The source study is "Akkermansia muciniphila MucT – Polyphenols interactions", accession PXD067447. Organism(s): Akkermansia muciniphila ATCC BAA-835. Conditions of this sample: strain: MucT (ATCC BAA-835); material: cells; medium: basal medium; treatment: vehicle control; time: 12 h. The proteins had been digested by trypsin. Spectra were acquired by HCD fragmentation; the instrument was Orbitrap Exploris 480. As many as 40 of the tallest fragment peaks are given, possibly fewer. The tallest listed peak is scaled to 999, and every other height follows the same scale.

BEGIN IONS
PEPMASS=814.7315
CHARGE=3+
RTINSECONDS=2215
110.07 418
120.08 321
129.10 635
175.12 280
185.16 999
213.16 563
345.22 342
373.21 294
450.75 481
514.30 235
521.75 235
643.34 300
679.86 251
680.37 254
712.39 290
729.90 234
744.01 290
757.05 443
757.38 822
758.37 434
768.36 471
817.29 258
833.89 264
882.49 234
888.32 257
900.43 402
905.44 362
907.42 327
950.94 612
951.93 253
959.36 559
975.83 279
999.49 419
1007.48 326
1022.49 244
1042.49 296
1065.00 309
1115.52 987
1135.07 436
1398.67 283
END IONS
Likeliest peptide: VLTDLSFMHGEGLHFDELPER
Estimated confidence: 99%
Modifications: none
Elemental formula: C109H164N28O34S
Calculated monoisotopic mass: 2441.1685 Da
Precursor error: +1.7 ppm
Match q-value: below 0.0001
Source protein: Glycosyl transferase family 9 (Amuc_0755, B2UQ56)
Protein positions: 145-165
Species: Akkermansia muciniphila
Observed mass: 2441.173 Da
Stretches of unproven order: V1-L2, G10-L13, L18-E20
Fragment assignments: 185.16 a2+, 1115.52 y19++, 950.94 y16++, 213.16 b2+, 768.36 y13++, 758.37 y6+, 110.07 imm H, 900.43 b16++, 905.44 y7+, 907.42 y15++, 1007.48 y17++, 120.08 imm F, 1065.00 y18++, 643.34 y5+, 1042.49 y8+, 744.01 y19+++, 1398.67 y12+, 175.12 y1+, 833.89 y14++, 521.75 y8++, 514.30 y4+